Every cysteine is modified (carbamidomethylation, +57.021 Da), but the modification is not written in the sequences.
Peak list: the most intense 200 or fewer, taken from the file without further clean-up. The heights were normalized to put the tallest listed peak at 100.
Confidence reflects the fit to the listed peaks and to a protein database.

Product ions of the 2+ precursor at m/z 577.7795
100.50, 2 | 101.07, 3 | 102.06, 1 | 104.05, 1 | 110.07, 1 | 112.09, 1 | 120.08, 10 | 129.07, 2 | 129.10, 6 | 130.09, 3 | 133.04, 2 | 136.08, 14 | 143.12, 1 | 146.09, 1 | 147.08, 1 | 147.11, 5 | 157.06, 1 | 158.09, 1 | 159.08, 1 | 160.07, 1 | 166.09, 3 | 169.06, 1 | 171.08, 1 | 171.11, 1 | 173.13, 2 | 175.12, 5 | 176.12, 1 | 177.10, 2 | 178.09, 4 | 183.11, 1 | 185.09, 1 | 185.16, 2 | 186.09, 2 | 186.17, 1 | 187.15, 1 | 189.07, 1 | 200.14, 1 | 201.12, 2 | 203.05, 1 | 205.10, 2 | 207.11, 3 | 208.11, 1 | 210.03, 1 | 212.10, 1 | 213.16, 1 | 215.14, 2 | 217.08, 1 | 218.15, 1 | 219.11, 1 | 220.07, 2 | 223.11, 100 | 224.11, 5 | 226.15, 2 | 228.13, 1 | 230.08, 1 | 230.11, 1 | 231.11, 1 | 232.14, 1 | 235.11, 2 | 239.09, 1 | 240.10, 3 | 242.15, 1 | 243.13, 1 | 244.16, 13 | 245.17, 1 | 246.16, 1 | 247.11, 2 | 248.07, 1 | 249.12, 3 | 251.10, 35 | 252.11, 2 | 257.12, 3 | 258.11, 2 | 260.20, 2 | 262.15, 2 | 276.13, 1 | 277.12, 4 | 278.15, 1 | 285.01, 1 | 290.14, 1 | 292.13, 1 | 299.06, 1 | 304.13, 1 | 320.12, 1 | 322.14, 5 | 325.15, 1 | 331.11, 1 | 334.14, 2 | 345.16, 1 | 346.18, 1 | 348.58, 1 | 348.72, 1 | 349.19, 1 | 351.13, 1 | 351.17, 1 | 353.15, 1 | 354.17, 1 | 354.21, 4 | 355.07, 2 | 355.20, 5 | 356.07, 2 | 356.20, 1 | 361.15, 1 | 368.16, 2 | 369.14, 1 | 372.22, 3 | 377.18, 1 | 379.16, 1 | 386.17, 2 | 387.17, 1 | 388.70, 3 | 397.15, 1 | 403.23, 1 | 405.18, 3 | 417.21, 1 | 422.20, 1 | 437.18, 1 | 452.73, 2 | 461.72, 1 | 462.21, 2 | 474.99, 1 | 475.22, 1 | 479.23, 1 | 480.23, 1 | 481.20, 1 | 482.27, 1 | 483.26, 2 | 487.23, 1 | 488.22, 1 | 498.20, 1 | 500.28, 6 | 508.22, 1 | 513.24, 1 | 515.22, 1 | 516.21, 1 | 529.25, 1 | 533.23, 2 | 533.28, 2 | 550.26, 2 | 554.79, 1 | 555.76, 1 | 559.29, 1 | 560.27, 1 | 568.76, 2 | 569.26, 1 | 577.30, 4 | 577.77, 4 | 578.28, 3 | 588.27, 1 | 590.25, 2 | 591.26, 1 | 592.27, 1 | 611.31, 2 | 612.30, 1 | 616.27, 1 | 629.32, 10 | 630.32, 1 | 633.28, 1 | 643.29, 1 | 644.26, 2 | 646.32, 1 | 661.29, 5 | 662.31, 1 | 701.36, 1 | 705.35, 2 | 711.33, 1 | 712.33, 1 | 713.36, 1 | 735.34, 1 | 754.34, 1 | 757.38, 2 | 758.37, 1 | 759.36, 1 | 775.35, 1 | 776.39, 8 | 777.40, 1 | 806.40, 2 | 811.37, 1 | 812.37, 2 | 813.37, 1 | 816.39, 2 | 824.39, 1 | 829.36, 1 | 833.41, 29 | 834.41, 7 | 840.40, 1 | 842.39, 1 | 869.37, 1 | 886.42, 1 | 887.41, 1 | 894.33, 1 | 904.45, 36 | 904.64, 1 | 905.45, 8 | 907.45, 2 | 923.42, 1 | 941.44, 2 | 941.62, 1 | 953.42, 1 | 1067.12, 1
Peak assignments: 147.11 -> y1; 244.16 -> y2; 372.22 -> y3; 500.28 -> y4; 629.32 -> y5; 776.39 -> y6; 388.70 -> y6^2; 833.41 -> y7; 417.21 -> y7^2; 904.45 -> y8; 452.73 -> y8^2; 251.10 -> b2; 322.14 -> b3; 379.16 -> b4; 129.10 -> y1-18; 130.09 -> y1-17; 226.15 -> y2-18; 354.21 -> y3-18; 355.20 -> y3-17; 482.27 -> y4-18; 483.26 -> y4-17; 611.31 -> y5-18; 612.30 -> y5-17; 759.36 -> y6-17; 816.39 -> y7-17; 304.13 -> b3-18; 361.15 -> b4-18; 508.22 -> b5-18; 223.11 -> a2; 351.17 -> a4; 577.77 -> precursor^2; 129.07 -> internal AG; 177.10 -> internal GF-28; 205.10 -> internal GF; 207.11 -> internal YA-28; 230.11 -> internal EQ-28; 235.11 -> internal YA; 240.10 -> internal EQ-18; 249.12 -> internal FE-28; 257.12 -> internal QQ; 258.11 -> internal EQ; 276.13 -> internal AGF; 277.12 -> internal FE; 292.13 -> internal YAG; 334.14 -> internal GFE; 368.16 -> internal EQQ-18; 386.17 -> internal EQQ; 387.17 -> internal FEQ-18; 405.18 -> internal FEQ; 533.23 -> internal FEQQ; 101.07 -> imm(Q); 102.06 -> imm(E); 120.08 -> imm(F); 136.08 -> imm(Y); 224.11 -> a2 isotope; 245.17 -> y2 isotope; 252.11 -> b2 isotope; 356.20 -> y3-17 isotope; 578.28 -> precursor^2 isotope; 630.32 -> y5 isotope; 777.40 -> y6 isotope; 834.41 -> y7 isotope; 905.45 -> y8 isotope
Call: SYAGFEQQPK
Estimated probability: 99%
Molecular formula: C52H75N13O17
Theoretical neutral mass: 1153.5404 Da
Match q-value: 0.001

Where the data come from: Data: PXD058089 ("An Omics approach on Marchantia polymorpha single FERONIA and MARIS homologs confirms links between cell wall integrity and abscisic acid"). Taxon: Marchantia polymorpha. Conditions of this sample: run type: fraction series; material: thallus with rhizoids; pooled conditions: Tak-1, Tak-2, Mpfer-1, Mpmri-1; extract: strong cation exchange fractionation; fraction: SCX fraction 5. The proteins underwent trypsin digestion. Instrument: Q Exactive Plus; fragmentation: HCD.